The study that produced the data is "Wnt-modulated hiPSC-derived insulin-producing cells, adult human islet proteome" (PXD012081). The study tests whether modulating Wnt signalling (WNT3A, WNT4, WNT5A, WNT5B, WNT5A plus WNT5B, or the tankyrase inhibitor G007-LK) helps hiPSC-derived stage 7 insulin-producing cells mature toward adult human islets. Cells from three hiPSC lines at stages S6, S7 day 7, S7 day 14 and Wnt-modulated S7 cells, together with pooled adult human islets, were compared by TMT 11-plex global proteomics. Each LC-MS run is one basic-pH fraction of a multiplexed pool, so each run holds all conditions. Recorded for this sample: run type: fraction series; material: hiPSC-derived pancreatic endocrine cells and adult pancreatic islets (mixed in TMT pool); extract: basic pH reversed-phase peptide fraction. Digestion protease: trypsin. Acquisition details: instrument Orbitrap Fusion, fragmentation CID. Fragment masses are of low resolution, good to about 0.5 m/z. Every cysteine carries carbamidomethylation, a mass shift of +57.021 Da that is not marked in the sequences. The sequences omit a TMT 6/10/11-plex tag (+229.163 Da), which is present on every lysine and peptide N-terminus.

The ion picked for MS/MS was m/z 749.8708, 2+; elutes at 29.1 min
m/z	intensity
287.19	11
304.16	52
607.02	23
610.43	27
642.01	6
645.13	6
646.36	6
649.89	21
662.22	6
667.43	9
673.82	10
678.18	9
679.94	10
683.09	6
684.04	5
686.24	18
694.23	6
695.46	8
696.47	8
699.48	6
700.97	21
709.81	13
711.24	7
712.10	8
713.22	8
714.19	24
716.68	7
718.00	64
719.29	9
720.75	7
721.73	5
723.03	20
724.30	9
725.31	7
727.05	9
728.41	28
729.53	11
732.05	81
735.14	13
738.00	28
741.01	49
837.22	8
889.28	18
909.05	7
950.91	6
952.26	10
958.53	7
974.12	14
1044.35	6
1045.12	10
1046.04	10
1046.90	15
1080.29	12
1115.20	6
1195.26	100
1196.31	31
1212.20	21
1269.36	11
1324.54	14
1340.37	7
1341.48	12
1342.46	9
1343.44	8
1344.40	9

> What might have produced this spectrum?
GPPEGGLNEDER, 99%

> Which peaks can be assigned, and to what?
287.19 b1 | 304.16 y2 | 607.02 y11²⁺ | 610.43 b4 | 645.13 y5-NH3 | 662.22 y5 | 667.43 b5 | 724.30 b6 | 741.01 parent-H2O²⁺ | 837.22 b7 | 889.28 y8 | 1080.29 b9 | 1115.20 y10 | 1195.26 b10 | 1196.31 b10+i | 1212.20 y11 | 1324.54 b11

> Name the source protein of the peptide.
Tyrosine-protein kinase ABL1 (ABL1, P00519), residues 578 to 589.

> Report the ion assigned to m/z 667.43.
That peak, m/z 667.43, is b5: the first 5 residues (GPPEG), charge 1+.

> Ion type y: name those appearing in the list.
y2, y5, y8, y10 and y11.

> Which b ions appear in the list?
b1, b4, b5, b6, b7, b9, b10 and b11.